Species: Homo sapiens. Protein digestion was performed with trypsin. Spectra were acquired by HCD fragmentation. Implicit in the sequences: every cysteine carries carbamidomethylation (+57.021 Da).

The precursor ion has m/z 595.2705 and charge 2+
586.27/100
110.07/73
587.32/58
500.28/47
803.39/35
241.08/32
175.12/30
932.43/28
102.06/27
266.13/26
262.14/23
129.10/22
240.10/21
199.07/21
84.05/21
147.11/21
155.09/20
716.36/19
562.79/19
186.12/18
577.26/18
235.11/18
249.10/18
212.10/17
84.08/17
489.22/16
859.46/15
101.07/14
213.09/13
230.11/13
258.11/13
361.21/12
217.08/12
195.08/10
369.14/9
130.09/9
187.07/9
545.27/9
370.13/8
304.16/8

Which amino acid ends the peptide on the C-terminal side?
That is arginine (R).

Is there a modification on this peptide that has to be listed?
No, none to report.

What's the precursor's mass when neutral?
1188.526 Da, from (m/z − 1.00728) × 2.

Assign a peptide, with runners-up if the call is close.
QEESESPVER, probability 99%

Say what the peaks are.
175.12 → y1
304.16 → y2
500.28 → y4
587.32 → y5
716.36 → y6
803.39 → y7
932.43 → y8
258.11 → b2
240.10 → b2-H2O
241.08 → b2-NH3
369.14 → b3-H2O
370.13 → b3-NH3
101.07 → a1
230.11 → a2
586.27 → parent-H2O 2+
199.07 → int ES-H2O
217.08 → int ES
84.05 → immonium E-H2O
102.06 → immonium E

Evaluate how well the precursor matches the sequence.
The calculated m/z is 595.2702, so the error is +0.5 ppm.